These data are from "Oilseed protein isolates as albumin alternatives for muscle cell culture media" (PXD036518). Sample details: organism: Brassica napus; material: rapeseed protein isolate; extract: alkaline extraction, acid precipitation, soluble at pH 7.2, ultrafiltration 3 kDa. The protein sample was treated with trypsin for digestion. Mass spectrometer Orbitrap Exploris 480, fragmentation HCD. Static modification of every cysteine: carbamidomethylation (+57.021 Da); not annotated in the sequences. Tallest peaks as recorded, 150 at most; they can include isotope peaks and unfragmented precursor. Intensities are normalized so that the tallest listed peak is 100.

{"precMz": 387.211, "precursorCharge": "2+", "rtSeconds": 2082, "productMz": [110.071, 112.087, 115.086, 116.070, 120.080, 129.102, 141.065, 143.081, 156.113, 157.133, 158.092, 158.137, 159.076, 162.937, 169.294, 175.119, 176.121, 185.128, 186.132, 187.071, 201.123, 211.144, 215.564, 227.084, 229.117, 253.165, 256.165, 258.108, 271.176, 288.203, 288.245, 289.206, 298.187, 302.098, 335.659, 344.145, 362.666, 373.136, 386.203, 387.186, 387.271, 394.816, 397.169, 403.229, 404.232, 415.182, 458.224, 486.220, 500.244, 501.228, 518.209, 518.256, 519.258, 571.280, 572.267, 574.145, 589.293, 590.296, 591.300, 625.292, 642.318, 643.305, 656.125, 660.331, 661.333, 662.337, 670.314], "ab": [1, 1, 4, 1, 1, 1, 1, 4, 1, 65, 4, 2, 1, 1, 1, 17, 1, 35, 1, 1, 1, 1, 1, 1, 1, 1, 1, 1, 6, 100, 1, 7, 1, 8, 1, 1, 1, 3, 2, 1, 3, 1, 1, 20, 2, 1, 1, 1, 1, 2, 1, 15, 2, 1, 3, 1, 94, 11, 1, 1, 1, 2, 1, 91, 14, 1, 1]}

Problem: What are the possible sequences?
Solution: LAADDLR
Chance of being right: 99%

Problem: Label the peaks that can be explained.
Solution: 112.09 [Imm-R-NH3], 115.09 [internal AA-CO], 143.08 [internal AA], 157.13 [a2], 158.09 [y1-NH3], 158.14 [a2 13C], 159.08 [internal AD-CO], 175.12 [y1], 176.12 [y1 13C], 185.13 [b2], 186.13 [b2 13C], 187.07 [internal AD], 201.12 [internal DL-CO], 229.12 [internal DL], 256.17 [b3], 258.11 [internal AAD], 271.18 [y2-NH3], 288.20 [y2], 289.21 [y2 13C], 302.10 [internal ADD], 344.15 [internal DDL], 373.14 [internal AADD], 403.23 [y3], 404.23 [y3 13C], 415.18 [internal ADDL], 458.22 [a5], 486.22 [b5], 500.24 [y4-H2O], 501.23 [y4-NH3], 518.26 [y4], 519.26 [y4 13C], 571.28 [y5-H2O], 572.27 [y5-NH3], 589.29 [y5], 590.30 [y5 13C], 591.30 [y5 13C2], 642.32 [y6-H2O], 643.31 [y6-NH3], 660.33 [y6], 661.33 [y6 13C], 662.34 [y6 13C2]

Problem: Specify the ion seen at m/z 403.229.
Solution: That peak, m/z 403.229, is y3: the last 3 residues (DLR), charge 1+.

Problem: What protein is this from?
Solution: (rape) hypothetical protein (DARMORV10_C04P06480.1, A0A816JB47, Brassica napus), residues 883 to 889 (shared; other genes: 6).

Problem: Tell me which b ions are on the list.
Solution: b2, b3 and b5.